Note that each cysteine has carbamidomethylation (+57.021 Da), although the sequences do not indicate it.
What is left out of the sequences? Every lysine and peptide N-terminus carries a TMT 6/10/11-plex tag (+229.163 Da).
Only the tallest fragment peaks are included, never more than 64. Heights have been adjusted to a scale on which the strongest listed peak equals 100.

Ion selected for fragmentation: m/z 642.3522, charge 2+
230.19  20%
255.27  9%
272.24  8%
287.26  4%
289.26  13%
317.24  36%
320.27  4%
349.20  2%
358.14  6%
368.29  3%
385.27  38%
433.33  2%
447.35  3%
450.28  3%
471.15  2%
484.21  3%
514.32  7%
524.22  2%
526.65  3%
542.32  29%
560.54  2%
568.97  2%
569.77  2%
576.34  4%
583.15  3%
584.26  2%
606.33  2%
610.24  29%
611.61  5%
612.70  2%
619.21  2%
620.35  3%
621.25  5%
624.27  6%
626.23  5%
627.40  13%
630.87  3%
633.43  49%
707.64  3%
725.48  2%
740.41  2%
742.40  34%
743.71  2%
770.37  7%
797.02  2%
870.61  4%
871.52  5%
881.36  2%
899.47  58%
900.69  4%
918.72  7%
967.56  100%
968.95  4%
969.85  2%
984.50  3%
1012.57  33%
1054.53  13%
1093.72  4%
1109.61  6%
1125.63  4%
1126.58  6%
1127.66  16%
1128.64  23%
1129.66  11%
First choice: SPQPMELPR
Confidence: near certain, 99%
Modifications: only the fixed ones | Molecular formula: C53[13C]4H95N14[15N]O16S | Error: -0.6 ppm | Matched intensity: 64% | Backbone bonds with an ion: 7 of 8 | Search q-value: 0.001 | Protein match: F-box domain-containing protein (PAPYR_1809, A0ABQ8UY73)
Fragment annotation:
* 272.24 = y2
* 385.27 = y3
* 742.40 = y6
* 870.61 = y7
* 967.56 = y8
* 317.24 = b1
* 542.32 = b3
* 770.37 = b5
* 899.47 = b6
* 1012.57 = b7
* 1109.61 = b8
* 255.27 = y2-NH3
* 368.29 = y3-NH3
* 627.40 = y5-H2O
* 725.48 = y6-NH3
* 289.26 = a1
* 871.52 = a6
* 633.43 = parent-H2O^2

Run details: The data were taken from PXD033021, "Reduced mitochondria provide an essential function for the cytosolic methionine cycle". Organism: Paratrimastix pyriformis. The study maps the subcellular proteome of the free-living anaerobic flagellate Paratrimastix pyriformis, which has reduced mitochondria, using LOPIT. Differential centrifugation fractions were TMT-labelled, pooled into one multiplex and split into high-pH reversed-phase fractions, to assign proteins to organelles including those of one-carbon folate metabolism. Sample conditions: material: cells; tmt channels: differential centrifugation subcellular fractions (LOPIT). The protease here was trypsin. Acquisition: CID on Orbitrap Fusion. Fragment tolerance: 0.5 m/z.